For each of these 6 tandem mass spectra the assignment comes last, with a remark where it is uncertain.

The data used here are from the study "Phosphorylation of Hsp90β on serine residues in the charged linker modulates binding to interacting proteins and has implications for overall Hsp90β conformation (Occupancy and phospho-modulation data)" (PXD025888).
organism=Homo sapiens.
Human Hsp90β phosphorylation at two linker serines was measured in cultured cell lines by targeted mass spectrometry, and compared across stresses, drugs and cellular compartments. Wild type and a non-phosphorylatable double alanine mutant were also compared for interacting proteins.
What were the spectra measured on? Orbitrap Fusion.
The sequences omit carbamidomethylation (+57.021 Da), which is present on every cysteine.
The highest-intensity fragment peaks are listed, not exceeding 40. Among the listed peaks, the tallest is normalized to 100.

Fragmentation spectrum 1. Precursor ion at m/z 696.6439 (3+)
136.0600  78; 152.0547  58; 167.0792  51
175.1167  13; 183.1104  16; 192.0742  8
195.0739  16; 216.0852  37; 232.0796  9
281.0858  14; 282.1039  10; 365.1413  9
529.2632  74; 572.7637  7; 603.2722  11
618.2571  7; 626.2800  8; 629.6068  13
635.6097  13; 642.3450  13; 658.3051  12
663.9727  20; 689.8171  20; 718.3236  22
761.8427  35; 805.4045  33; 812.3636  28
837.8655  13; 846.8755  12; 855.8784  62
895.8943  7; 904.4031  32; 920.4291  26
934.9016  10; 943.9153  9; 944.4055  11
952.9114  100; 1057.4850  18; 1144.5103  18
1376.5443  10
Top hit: LS(ph)PSTSGPHSHDYLPQER [0.98]
Peak identities:
- y4, 529.2632
- y15^2+, 855.8784
- y13^2+, 761.8427
- y6, 805.4045
- y16^2+, 904.4031
- y14^2+, 812.3636
- y7, 920.4291
- y12^2+, 718.3236
- y11^2+, 689.8171
- precursor-H3PO4^3+, 663.9727
- y9, 1144.5103
- y8, 1057.4850
- b2-H3PO4, 183.1104
- b2, 281.0858
- y1, 175.1167
- y5, 642.3450
- y15-H2O^2+, 846.8755
- y16^3+, 603.2722
- y9^2+, 572.7637
- y16-NH3^2+, 895.8943

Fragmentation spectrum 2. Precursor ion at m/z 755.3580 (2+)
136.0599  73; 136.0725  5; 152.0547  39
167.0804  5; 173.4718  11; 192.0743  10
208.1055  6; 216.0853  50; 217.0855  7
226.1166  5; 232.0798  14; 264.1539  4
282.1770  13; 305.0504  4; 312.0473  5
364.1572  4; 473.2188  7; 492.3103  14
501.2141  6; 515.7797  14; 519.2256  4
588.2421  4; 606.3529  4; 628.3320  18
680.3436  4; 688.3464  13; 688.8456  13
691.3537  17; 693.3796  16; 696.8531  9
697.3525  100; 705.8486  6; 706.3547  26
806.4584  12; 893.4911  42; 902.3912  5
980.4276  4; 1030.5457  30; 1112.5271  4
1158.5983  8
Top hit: SS(ph)PQHSLSNPLPR(+10) [0.60]; S(ph)SPQHSLSNPLPR(+10) [0.35]
Peak identities (top candidate):
- y8, 893.4911
- y9, 1030.5457
- precursor-H3PO4^2+, 706.3547
- y11^2+, 628.3320
- y6, 693.3796
- y4, 492.3103
- y9^2+, 515.7797
- y2, 282.1770
- y7, 806.4584
- y10, 1158.5983
- y5, 606.3529
- b5-H3PO4, 519.2256

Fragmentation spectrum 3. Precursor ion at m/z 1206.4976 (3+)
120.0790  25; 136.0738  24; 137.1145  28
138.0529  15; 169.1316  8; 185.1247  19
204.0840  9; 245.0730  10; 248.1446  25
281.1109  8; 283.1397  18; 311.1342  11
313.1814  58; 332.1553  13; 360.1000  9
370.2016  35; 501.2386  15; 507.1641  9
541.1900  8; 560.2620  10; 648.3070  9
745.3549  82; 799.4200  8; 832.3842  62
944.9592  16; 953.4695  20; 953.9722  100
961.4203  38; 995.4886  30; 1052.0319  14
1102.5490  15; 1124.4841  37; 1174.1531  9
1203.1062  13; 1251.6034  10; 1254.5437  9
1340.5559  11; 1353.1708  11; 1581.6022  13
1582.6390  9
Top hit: unidentified

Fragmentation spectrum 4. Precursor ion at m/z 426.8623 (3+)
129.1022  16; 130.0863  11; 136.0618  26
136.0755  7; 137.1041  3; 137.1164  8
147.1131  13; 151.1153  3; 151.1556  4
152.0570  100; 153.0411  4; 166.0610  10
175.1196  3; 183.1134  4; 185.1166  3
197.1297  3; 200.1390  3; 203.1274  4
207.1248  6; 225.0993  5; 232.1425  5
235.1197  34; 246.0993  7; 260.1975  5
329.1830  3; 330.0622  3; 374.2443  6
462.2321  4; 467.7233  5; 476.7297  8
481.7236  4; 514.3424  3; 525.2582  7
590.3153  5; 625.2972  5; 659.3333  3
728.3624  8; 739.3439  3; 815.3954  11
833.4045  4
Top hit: unidentified

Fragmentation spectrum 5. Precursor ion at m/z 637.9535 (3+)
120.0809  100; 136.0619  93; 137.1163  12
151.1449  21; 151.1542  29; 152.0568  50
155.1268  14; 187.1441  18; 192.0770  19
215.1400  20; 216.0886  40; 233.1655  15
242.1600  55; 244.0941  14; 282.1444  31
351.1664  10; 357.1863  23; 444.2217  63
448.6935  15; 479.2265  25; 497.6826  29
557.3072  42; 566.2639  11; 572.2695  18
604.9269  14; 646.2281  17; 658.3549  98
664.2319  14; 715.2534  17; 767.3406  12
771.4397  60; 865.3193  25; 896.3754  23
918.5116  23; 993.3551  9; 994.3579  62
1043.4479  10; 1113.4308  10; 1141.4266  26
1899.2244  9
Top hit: R(+10)DS(ph)QSSNEFLTISDSK(+8) [0.95]
Peak identities:
- immonium F, 120.0809
- y6, 658.3549
- y4, 444.2217
- b8, 994.3579
- y7, 771.4397
- y2, 242.1600
- y5, 557.3072
- b2, 282.1444
- b8^2+, 497.6826
- b9, 1141.4266
- b4-H3PO4, 479.2265
- b7, 865.3193
- b8-H3PO4, 896.3754
- y3, 357.1863
- y8, 918.5116
- int LT, 215.1400
- int LT-CO, 187.1441
- b5-H2O, 646.2281
- b8-H3PO4^2+, 448.6935
- b5, 664.2319
- y1, 155.1268
- int NE, 244.0941
- y1-H2O, 137.1163
- b7-H3PO4, 767.3406
- b5-H3PO4, 566.2639
- b9-H3PO4, 1043.4479
- a9, 1113.4308
- b3-H3PO4, 351.1664

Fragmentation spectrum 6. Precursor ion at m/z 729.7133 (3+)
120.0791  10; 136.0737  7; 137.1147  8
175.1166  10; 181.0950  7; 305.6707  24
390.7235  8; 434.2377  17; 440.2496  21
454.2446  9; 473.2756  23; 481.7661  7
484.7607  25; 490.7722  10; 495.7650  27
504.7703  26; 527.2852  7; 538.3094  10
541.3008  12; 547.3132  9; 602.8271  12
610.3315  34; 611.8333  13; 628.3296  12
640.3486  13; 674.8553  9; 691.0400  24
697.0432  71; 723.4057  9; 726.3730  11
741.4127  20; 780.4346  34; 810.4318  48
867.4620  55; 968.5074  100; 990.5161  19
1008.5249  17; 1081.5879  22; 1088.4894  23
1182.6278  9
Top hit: LREQTLS(ph)PTITSGLHNIAR [0.99]
Peak identities:
- y9, 968.5074
- precursor-H3PO4^3+, 697.0432
- y8, 867.4620
- b7-H3PO4, 810.4318
- y7, 780.4346
- y5, 610.3315
- b9-H3PO4^2+, 504.7703
- y9^2+, 484.7607
- y5^2+, 305.6707
- y4, 473.2756
- b9-H2O, 1088.4894
- y10, 1081.5879
- b6, 741.4127
- b9-H3PO4, 1008.5249
- y8^2+, 434.2377
- b11-H3PO4^2+, 611.8333
- y12^2+, 640.3486
- b5, 628.3296
- y10^2+, 541.3008
- y1, 175.1166
- b8-H3PO4^2+, 454.2446
- y6, 723.4057
- y13-H3PO4^2+, 674.8553
- y11, 1182.6278
- y7^2+, 390.7235
- b4, 527.2852